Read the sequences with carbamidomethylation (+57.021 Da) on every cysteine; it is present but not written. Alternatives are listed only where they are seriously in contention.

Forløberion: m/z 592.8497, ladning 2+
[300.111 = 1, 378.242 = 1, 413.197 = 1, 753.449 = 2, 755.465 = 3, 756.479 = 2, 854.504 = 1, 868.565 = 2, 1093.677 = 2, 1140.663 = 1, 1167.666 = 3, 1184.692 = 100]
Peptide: CRLPLLTVGR
Certainty: 90%
Mods: only the fixed ones
Calculated monoisotopic mass: 1183.6859 Da
Precursor mass error: -0.9 ppm
Share of listed intensity explained: 93%
Bond coverage: 4 of 9
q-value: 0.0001
Protein: Methyltransferase (CCNA_01069, A0A0H3C8J9)
Residues: 28-37
Precursor neutral mass: 1183.685 Da
Order not fixed by the main ion series: C1-R2, P4-L6, V8-R10
Ions assigned: 300.111 b2-NH3, 378.242 y7^2, 413.197 b3-NH3, 753.449 b6, 755.465 y7, 854.504 b7, 868.565 y8, 1184.692 prec

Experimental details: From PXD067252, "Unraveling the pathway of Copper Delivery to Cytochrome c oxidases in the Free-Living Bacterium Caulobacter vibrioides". Derived from Caulobacter vibrioides NA1000. Protease used: trypsin. The instrument used was timsTOF Pro.